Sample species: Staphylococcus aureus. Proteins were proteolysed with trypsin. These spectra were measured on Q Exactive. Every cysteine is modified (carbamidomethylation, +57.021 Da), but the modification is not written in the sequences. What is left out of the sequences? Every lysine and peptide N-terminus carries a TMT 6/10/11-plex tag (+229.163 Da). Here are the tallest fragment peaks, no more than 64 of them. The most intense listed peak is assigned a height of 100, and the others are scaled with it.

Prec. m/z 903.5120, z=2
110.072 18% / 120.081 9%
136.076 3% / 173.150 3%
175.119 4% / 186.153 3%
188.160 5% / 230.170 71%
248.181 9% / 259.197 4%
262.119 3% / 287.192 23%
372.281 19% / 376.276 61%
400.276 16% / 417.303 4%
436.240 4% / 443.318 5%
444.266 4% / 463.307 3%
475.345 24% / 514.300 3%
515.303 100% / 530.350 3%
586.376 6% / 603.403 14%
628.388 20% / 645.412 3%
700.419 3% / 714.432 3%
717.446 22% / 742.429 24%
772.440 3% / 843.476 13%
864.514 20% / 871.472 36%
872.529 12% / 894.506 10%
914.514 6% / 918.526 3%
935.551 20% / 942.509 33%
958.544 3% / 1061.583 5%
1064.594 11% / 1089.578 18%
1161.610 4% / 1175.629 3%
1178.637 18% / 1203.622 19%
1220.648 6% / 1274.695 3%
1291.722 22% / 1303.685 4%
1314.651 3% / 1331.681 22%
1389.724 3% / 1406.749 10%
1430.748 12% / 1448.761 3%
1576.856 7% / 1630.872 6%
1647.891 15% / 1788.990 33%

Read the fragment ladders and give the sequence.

Precursor m/z = 903.5120, charge = 2+, neutral mass = 1805.009 Da.

We read the y series from the C-terminus, starting from water plus a proton (19.018):
y1 376.276: +357.258 = K(+229.16)
y2 475.345: +99.069 = V
y3 603.403: +128.058 = Q
y4 717.446: +114.043 = N
y5 864.514: +147.068 = F
y6 935.551: +71.037 = A
y7 1064.594: +129.043 = E
y8 1178.637: +114.043 = N
y9 1291.722: +113.085 = L/I
y10 1406.749: +115.027 = D
The gap from the last y ion to the whole peptide (MH+) is 399.27, which corresponds to a mass that would fit A + V, or G + L/I, after taking off the terminal +229.16

b ladder, starting at 1.007 for a proton, read from the N-terminus:
b1 287.192: +286.185 = G with the terminal +229.16
b2 400.276: +113.084 = L/I
b3 515.303: +115.027 = D
b4 628.388: +113.085 = L/I
b5 742.429: +114.041 = N
b6 871.472: +129.043 = E
b7 942.509: +71.037 = A
b8 1089.578: +147.069 = F
b9 1203.622: +114.044 = N
b10 1331.681: +128.059 = Q
b11 1430.748: +99.067 = V
Interval from the last b ion to the full peptide (MH+ less H2O): 357.26 = K(+229.16)

The peptide comes out as GIDINEAFNQVK, calculated mass 1805.009 Da. Note that the steps do not separate L from I.

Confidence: firm
Fragment annotation: 120.081 imm F | 230.170 tag ion | 259.197 a1 | 262.119 internal FN | 287.192 b1 | 372.281 a2 | 376.276 y1 | 400.276 b2 | 475.345 y2 | 515.303 b3 | 586.376 y3-NH3 | 603.403 y3 | 628.388 b4 | 700.419 y4-NH3 | 714.432 a5 | 717.446 y4 | 742.429 b5 | 843.476 a6 | 864.514 y5 | 871.472 b6 | 894.506 prec-H2O(2+) | 914.514 a7 | 918.526 y6-NH3 | 935.551 y6 | 942.509 b7 | 1061.583 a8 | 1064.594 y7 | 1089.578 b8 | 1161.610 y8-NH3 | 1175.629 a9 | 1178.637 y8 | 1203.622 b9 | 1274.695 y9-NH3 | 1291.722 y9 | 1303.685 a10 | 1314.651 b10-NH3 | 1331.681 b10 | 1389.724 y10-NH3 | 1406.749 y10 | 1430.748 b11